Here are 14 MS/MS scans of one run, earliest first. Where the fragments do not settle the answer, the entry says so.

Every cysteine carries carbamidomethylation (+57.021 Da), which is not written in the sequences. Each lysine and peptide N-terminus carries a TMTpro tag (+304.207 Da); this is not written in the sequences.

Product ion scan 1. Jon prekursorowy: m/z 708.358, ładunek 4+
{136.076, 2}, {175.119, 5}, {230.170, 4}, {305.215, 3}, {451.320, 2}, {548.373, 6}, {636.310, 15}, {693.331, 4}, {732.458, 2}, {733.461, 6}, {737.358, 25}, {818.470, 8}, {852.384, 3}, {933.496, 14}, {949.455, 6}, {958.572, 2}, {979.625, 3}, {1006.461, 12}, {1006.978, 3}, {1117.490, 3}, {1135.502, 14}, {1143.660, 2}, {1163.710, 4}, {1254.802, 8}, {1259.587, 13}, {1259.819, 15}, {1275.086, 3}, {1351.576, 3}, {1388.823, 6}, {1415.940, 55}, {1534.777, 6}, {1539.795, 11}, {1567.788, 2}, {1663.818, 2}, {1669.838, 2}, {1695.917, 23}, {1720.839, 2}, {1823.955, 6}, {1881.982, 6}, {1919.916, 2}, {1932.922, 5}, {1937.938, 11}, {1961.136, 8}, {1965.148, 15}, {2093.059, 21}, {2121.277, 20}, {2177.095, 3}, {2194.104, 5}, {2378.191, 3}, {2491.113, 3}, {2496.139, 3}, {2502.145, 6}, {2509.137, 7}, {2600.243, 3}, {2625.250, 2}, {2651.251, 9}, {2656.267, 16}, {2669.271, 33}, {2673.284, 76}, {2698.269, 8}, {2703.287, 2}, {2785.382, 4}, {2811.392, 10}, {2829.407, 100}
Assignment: LREDN[Deamidated]NKTDEGPDTPSYNR (confident)
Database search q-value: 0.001
Fragment ions:
ion	m/z
y1	175.119
y5	636.310
y6	737.358
y7	852.384
y9	1006.461
y10	1135.502
y12	1351.576
y15(2+)	1006.978
b4	818.470
b5	933.496
b9	1695.917
b11	1881.982
y10-18	1117.490
b14-18	2177.095
immonium Y	136.076
whole tag	305.215

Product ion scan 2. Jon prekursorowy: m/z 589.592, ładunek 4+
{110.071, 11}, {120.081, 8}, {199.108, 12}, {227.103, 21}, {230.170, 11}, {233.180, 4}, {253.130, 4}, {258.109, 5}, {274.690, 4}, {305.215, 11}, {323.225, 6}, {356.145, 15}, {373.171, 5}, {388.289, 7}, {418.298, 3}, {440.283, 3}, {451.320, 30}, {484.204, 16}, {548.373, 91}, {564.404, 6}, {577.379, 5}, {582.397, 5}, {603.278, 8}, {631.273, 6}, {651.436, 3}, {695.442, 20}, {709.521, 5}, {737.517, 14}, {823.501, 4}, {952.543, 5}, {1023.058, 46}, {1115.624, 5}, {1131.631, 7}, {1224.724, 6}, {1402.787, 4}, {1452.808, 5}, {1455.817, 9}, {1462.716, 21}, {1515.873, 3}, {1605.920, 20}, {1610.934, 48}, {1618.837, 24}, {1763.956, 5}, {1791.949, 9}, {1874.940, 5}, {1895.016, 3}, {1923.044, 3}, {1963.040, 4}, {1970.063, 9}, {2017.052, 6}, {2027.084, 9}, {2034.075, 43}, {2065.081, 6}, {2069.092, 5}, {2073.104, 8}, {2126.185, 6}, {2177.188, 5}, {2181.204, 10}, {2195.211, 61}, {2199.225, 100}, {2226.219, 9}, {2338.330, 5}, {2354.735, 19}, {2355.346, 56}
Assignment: no confident match

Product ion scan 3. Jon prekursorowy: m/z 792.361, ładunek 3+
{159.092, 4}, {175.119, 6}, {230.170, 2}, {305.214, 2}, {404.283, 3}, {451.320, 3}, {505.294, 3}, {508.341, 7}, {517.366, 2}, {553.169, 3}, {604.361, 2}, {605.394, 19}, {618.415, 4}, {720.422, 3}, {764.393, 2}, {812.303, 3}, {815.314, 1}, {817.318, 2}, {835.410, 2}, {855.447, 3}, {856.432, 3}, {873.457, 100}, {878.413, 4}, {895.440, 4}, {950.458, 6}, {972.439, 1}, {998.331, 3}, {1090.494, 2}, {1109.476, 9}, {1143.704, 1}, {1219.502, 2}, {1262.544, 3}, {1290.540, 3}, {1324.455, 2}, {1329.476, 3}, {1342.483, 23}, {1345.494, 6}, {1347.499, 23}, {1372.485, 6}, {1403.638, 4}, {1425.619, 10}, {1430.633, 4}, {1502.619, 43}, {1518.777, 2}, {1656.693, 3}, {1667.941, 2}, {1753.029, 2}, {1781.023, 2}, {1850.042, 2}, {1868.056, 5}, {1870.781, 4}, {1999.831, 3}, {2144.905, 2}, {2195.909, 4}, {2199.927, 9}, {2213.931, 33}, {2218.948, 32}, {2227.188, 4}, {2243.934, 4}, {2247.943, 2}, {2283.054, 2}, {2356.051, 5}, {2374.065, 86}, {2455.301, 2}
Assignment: AEVCADCSAPDPGWASISR and a sodium ion in place of a proton (+21.982 Da), position not fixed by the fragments (fairly confident)
Fragment ions:
ion	m/z
y1	175.119
y8	873.457
y13	1403.638
y17	1870.781
y18	1999.831
b2	505.294
b3	604.361
b4	764.393
b6	972.439
b8	1219.502
b9	1290.540
b11	1502.619
b13	1656.693
y8-18	855.447
y8-17	856.432
a9	1262.544
immonium W	159.092
whole tag	305.214

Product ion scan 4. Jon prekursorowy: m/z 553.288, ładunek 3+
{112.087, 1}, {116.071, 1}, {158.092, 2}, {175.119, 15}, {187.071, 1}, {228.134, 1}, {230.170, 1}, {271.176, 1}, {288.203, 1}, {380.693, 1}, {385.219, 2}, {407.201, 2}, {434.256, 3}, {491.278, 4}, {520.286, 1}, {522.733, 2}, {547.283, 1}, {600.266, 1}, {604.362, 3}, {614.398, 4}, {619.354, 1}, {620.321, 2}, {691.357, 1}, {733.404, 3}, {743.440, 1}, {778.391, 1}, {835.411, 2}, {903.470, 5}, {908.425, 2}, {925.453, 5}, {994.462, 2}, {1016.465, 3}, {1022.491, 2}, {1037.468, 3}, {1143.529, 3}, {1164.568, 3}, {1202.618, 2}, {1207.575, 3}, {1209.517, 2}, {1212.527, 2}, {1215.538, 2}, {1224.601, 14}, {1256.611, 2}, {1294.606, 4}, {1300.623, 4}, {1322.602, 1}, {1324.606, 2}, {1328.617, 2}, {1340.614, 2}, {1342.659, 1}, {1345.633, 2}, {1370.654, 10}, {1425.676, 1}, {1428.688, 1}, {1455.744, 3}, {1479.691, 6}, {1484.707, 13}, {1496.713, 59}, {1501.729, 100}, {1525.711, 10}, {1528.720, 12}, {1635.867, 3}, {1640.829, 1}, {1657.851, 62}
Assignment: EGIECEVINLR with a sodium ion in place of a proton (+21.982 Da); the site is not settled (fairly confident)
Fragment ions:
ion	m/z
y1	175.119
y2	288.203
y5	614.398
y6	743.440
y7	903.470
y10	1224.601
b1	434.256
b2	491.278
b3	604.362
b7	1143.529
b8	1256.611
b9	1370.654
y1-17	158.092
y2-17	271.176
y3-17	385.219
y8-17	1037.468
y10-17	1207.575
a9	1342.659
precursor-18(3+)	547.283
precursor	1657.851
immonium R-17	112.087

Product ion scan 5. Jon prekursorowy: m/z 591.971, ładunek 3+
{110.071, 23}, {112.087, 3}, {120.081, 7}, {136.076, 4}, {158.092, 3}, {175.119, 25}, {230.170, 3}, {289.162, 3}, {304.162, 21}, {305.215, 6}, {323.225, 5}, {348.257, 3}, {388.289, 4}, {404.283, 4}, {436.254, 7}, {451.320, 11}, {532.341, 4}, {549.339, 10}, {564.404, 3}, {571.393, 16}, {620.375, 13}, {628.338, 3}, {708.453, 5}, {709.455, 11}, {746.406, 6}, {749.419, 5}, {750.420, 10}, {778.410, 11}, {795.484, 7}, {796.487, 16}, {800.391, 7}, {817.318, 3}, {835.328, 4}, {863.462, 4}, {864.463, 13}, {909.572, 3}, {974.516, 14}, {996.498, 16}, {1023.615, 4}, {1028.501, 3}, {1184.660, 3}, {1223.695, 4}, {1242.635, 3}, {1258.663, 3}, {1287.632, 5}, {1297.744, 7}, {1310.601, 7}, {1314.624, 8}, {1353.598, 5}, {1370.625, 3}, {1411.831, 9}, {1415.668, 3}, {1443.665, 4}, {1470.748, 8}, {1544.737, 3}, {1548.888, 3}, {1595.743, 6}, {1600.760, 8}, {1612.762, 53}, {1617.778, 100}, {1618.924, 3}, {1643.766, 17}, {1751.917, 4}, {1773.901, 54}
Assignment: VAGMDVELTVEER with a sodium ion in place of a proton (+21.982 Da); the site is not settled (fairly confident)
Fragment ions:
ion	m/z
y1	175.119
y2	304.162
y6	746.406
y8	974.516
y12	1370.625
b1	404.283
b3	532.341
b5	800.391
b7	1028.501
b9	1242.635
b11	1470.748
y1-17	158.092
y12-17	1353.598
precursor	1773.901
immonium R-17	112.087
whole tag	305.215

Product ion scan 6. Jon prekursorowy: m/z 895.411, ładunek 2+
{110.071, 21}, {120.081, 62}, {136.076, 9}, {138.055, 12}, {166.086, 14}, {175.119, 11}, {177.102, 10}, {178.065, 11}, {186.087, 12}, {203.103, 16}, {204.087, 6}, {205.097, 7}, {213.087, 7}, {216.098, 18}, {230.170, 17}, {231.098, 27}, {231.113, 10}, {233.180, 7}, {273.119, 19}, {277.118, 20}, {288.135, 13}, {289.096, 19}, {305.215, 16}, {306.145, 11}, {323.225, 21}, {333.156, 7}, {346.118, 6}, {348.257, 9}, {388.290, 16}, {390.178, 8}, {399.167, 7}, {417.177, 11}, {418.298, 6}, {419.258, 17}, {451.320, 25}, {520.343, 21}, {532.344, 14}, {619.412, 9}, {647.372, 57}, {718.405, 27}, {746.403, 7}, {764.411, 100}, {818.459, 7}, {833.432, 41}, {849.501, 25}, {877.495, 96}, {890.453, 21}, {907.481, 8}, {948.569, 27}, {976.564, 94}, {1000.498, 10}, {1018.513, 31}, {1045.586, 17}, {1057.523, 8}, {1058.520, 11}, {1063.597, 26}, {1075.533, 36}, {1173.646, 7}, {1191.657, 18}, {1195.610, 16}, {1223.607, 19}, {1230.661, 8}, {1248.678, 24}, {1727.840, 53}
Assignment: NIDADGQGFCQGGF (confident)
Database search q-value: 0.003
Fragment ions:
ion	m/z
y1	166.086
b1	419.258
b2	532.344
b3	647.372
b4	718.405
b5	833.432
b6	890.453
b7	1018.513
b8	1075.533
y2-18	205.097
y4-18	390.178
b7-18	1000.498
b8-18	1057.523
int(QGF)	333.156
int(CQG)	346.118
immonium F	120.081
whole tag	305.215
b8-18 M+1	1058.520

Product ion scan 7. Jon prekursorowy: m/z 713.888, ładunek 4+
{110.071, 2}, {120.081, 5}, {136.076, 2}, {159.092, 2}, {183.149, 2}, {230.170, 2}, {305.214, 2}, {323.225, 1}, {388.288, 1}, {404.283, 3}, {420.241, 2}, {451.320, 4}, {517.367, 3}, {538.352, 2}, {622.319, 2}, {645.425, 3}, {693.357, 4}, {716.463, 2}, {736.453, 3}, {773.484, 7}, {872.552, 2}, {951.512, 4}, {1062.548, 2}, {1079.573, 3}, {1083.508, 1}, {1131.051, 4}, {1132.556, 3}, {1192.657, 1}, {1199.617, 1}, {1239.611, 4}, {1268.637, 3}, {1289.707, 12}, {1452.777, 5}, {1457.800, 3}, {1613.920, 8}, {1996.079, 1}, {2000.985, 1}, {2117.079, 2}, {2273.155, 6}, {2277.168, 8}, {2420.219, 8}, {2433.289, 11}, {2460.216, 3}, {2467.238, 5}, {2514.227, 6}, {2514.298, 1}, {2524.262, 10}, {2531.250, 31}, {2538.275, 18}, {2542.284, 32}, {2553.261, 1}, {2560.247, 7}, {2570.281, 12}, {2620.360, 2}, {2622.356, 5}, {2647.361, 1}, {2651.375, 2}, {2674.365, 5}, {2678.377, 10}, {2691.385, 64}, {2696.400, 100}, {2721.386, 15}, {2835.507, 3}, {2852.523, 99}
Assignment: none found

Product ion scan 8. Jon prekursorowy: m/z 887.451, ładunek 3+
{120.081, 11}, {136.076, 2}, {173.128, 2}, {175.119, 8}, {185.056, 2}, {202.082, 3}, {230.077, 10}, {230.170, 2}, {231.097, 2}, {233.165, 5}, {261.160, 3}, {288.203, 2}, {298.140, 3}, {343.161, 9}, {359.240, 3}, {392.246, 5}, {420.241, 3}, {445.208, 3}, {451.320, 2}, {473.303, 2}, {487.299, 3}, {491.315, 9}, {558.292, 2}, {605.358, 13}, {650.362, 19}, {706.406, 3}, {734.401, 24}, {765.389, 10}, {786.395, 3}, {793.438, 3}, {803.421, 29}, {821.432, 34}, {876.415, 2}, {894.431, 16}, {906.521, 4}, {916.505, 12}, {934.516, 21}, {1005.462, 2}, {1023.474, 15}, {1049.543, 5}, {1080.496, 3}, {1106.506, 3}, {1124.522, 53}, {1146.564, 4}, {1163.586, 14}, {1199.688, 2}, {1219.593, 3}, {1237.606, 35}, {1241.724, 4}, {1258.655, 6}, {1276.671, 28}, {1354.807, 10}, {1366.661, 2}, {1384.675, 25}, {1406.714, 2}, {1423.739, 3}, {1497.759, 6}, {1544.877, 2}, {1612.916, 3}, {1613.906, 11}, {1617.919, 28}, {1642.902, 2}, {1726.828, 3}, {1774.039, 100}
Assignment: SVNESLN[Deamidated]NLFITEEDYQALR (fairly confident); or SVNESLNN[Deamidated]LFITEEDYQALR (doubtful)
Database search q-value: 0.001
Fragment ions (best match):
ion	m/z
y1	175.119
y2	288.203
y3	359.240
y4	487.299
y5	650.362
y6	765.389
y7	894.431
y8	1023.474
y9	1124.522
y10	1237.606
y11	1384.675
y12	1497.759
y14	1726.828
b1	392.246
b2	491.315
b3	605.358
b4	734.401
b5	821.432
b6	934.516
b7	1049.543
b8	1163.586
b9	1276.671
b10	1423.739
y7-18	876.415
y8-18	1005.462
y9-18	1106.506
y10-18	1219.593
y11-18	1366.661
b2-18	473.303
b5-18	803.421
b6-18	916.505
b8-17	1146.564
b9-18	1258.655
b10-17	1406.714
a4	706.406
a5	793.438
a6	906.521
int(N[Deamidated]N-28)	202.082
int(N[Deamidated]N)	230.077
int(TE)	231.097
int(LF-28)	233.165
int(LF)	261.160
int(VNE)	343.161
immonium F	120.081
immonium Y	136.076

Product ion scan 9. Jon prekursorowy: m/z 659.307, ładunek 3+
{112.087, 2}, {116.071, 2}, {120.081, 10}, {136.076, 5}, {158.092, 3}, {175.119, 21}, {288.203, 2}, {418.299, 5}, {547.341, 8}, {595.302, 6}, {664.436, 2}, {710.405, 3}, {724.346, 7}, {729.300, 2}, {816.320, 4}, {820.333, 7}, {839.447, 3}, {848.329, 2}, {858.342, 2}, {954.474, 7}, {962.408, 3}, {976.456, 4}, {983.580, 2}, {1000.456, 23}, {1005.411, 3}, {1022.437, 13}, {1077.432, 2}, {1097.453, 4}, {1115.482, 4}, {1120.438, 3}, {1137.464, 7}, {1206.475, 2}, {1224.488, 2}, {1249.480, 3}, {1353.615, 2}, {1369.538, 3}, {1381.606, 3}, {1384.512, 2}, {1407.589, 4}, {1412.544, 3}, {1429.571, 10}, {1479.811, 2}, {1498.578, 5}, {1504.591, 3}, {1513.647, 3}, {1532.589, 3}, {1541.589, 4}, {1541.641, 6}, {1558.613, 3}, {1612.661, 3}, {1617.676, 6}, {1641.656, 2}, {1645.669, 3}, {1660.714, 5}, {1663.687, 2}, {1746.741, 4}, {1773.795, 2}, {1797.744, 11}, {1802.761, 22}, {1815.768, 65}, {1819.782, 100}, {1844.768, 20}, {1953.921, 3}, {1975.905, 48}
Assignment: IEYEDFEECFLR with a sodium ion in place of a proton (+21.982 Da) (unlocalised) (fairly confident)
Fragment ions:
ion	m/z
y1	175.119
y2	288.203
y4	595.302
y5	724.346
y7	1000.456
y8	1137.464
y10	1429.571
y11	1558.613
b1	418.299
b2	547.341
b3	710.405
b4	839.447
b5	976.456
b8	1381.606
b9	1541.641
y1-17	158.092
y8-17	1120.438
y9-17	1249.480
y10-17	1412.544
y11-17	1541.589
a8	1353.615
a9	1513.647
precursor	1975.905
immonium R-17	112.087
immonium F	120.081
immonium Y	136.076

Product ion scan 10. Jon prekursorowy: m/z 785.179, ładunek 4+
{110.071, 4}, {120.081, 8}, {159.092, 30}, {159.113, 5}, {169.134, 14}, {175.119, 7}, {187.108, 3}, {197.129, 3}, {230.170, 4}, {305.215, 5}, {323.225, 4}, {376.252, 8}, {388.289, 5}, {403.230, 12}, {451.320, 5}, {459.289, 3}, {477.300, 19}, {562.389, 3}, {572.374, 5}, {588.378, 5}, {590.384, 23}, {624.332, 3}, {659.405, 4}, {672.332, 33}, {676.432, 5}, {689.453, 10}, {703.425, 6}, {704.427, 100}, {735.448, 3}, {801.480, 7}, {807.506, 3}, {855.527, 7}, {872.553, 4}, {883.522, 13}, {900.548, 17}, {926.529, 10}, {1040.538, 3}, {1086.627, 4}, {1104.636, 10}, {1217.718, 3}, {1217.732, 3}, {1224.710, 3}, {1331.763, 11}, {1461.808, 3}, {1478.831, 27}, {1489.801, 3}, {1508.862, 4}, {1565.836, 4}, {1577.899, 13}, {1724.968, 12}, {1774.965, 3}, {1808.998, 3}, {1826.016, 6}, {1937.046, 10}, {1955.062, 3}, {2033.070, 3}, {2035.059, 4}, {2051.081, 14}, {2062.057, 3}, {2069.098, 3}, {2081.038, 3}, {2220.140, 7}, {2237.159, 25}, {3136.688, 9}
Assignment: unidentified

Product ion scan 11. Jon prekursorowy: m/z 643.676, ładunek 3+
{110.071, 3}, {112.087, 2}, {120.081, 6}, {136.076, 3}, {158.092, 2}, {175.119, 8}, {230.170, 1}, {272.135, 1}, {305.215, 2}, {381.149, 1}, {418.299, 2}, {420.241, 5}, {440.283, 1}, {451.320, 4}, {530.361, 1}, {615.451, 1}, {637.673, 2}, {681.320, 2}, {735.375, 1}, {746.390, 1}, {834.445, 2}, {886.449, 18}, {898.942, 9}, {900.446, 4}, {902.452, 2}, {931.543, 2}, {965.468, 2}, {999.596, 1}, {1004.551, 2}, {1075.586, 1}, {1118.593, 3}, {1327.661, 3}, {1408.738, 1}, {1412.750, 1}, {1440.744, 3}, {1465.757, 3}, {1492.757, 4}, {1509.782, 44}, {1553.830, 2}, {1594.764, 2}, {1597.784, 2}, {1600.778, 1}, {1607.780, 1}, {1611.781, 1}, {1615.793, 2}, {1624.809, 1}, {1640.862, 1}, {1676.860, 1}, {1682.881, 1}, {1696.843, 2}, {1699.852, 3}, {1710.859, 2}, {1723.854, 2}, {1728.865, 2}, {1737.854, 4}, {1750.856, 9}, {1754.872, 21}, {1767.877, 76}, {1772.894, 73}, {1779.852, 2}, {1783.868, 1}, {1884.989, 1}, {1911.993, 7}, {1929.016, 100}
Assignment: unassigned

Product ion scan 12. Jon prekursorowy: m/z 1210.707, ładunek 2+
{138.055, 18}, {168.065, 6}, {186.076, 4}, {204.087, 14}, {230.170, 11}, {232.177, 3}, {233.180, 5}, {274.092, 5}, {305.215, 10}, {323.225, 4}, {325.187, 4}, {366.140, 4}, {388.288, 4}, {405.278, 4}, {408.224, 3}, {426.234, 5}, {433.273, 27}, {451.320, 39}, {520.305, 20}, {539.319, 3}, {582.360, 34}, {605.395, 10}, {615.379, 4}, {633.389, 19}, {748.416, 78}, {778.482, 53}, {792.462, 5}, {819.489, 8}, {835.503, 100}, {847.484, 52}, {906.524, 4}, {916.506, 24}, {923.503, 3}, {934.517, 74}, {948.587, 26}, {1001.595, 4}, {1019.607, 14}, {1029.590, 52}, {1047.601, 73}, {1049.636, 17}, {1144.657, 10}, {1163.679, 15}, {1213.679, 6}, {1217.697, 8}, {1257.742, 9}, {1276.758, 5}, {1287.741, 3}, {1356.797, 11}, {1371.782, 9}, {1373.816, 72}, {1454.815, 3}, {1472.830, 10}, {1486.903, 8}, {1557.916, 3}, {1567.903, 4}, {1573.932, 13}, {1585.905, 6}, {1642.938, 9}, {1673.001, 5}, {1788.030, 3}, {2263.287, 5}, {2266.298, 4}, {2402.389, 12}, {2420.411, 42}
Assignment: QSIDVSLPLNTLGPVMK (confident)
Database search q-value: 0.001
Fragment ions:
ion	m/z
y1	451.320
y2	582.360
y4	778.482
y5	835.503
y6	948.587
y7	1049.636
y8	1163.679
y9	1276.758
y10	1373.816
y11	1486.903
y12	1573.932
y13	1673.001
y14	1788.030
b1	433.273
b2	520.305
b3	633.389
b4	748.416
b5	847.484
b6	934.517
b7	1047.601
b8	1144.657
b9	1257.742
b10	1371.782
b11	1472.830
b12	1585.905
b13	1642.938
y10-17	1356.797
b3-18	615.379
b6-18	916.506
b7-18	1029.590
b11-18	1454.815
b12-18	1567.903
a1	405.278
a3	605.395
a5	819.489
a6	906.524
a7	1019.607
a12	1557.916
precursor	2420.411
int(PLN)	325.187
int(PLNT)	426.234
int(PLNTL)	539.319
whole tag	305.215

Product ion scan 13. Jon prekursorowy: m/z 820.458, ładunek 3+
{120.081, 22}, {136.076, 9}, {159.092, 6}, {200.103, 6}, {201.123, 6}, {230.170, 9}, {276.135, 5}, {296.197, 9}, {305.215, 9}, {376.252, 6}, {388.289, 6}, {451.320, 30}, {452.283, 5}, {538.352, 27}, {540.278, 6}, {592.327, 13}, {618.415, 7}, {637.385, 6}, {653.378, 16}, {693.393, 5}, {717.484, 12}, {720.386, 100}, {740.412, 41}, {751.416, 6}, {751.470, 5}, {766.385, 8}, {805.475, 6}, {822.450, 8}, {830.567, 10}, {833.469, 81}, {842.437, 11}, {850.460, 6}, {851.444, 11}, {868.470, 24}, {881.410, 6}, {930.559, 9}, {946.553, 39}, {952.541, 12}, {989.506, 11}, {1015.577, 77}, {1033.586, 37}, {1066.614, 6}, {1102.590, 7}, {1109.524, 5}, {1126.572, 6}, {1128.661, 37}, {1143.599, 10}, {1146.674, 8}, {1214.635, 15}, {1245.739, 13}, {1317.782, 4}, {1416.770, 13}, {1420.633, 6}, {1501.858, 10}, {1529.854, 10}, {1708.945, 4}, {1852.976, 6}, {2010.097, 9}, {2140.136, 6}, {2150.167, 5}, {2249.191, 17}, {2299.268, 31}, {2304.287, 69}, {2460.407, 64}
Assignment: ASEQILSLVAQFQSN[Deamidated]SK (confident)
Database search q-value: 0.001
Fragment ions:
ion	m/z
y1	451.320
y2	538.352
y3	653.378
y4	740.412
y5	868.470
y7	1143.599
y8	1214.635
b1	376.252
b3	592.327
b4	720.386
b5	833.469
b6	946.553
b7	1033.586
b8	1146.674
b9	1245.739
y5-18	850.460
y5-17	851.444
y7-17	1126.572
b7-18	1015.577
b8-18	1128.661
a5	805.475
int(AQ)	200.103
int(LS)	201.123
int(QF)	276.135
immonium F	120.081
whole tag	305.215

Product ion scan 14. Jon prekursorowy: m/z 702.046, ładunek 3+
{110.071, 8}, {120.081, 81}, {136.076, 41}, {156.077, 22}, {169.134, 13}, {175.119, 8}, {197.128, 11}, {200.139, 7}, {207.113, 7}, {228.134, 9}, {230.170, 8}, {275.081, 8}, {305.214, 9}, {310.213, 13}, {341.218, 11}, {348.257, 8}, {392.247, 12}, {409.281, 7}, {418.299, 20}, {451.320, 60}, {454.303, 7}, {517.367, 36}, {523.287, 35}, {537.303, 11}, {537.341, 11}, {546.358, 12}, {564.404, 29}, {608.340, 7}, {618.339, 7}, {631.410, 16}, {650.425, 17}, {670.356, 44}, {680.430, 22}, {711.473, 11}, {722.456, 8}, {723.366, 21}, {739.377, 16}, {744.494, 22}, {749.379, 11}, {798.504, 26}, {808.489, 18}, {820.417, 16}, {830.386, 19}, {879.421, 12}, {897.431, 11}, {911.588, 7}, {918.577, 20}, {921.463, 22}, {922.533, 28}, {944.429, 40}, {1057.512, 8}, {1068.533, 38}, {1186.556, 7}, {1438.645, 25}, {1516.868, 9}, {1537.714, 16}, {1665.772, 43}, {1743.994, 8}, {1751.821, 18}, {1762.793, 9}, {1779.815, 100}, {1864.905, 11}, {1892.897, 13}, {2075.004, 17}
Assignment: SMFCNLEPVLVQLIH (confident)
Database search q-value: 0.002
Fragment ions:
ion	m/z
y1	156.077
y6	722.456
y8	918.577
b1	392.247
b2	523.287
b3	670.356
b4	830.386
b5	944.429
b6	1057.512
b7	1186.556
int(PVL)	310.213
int(LVQ)	341.218
int(PVLV)	409.281
int(LVQL)	454.303
int(PVLVQ)	537.341
int(PVLVQL)	650.425
immonium H	110.071
immonium F	120.081
whole tag	305.214

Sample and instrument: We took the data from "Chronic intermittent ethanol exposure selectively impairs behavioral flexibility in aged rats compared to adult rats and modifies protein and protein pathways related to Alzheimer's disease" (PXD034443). Sample origin: Rattus norvegicus. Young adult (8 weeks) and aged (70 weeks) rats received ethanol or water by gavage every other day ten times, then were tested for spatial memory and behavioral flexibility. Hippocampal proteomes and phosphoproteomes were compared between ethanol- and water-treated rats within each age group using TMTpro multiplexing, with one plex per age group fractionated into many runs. Recorded for this sample: material: hippocampus; time: young adult (8 weeks old at start); tmt mix: ethanol gavage and water gavage rats; fraction: 14. The proteins underwent trypsin digestion. Mass spectrometer used: Q Exactive HF.